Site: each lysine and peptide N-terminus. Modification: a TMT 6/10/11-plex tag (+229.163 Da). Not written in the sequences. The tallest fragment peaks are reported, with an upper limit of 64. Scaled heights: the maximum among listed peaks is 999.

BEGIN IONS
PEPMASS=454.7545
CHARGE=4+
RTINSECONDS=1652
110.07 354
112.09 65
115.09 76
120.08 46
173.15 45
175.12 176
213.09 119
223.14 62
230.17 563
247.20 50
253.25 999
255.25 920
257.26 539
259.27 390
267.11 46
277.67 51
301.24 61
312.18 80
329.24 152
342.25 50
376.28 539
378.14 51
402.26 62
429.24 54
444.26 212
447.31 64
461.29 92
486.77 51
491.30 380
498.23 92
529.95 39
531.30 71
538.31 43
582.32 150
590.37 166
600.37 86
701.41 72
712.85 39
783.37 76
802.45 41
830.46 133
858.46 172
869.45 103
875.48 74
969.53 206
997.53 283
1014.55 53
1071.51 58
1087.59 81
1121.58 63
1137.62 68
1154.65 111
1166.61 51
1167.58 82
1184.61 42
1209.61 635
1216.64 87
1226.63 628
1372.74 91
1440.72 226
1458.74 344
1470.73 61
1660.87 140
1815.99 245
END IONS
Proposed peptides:
* VDREERPDVDK [very strong, 99%]
Modifications: only the fixed ones | Theoretical neutral mass: 1814.9892 Da | Bonds covered: 9 of 10 | Measured neutral mass: 1814.989 Da
Fragment matches:
| m/z | ion |
|---|---|
| 1209.61 | b8-NH3 |
| 1226.63 | b8 |
| 230.17 | whole tag |
| 376.28 | y1 |
| 491.30 | y2 |
| 997.53 | b6-NH3 |
| 1815.99 | prec |
| 1440.72 | b10 |
| 444.26 | b2 |
| 858.46 | b5 |
| 590.37 | y3 |
| 329.24 | b1 |
| 830.46 | a5 |
| 498.23 | internal ERPD |
| 1372.74 | y9 |
| 1216.64 | y8 |
| 600.37 | b3 |
| 1087.59 | y7 |
| 112.09 | R-NH3 immonium |
| 1470.73 | y10-NH3 |
| 301.24 | a1 |
| 1014.55 | b6 |
| 802.45 | y5 |

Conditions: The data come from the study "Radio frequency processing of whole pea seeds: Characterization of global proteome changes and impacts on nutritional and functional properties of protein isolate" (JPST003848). The analysed material came from Lathyrus oleraceus subsp. oleraceus. For digestion, trypsin was used. Instrument of acquisition: Q Exactive.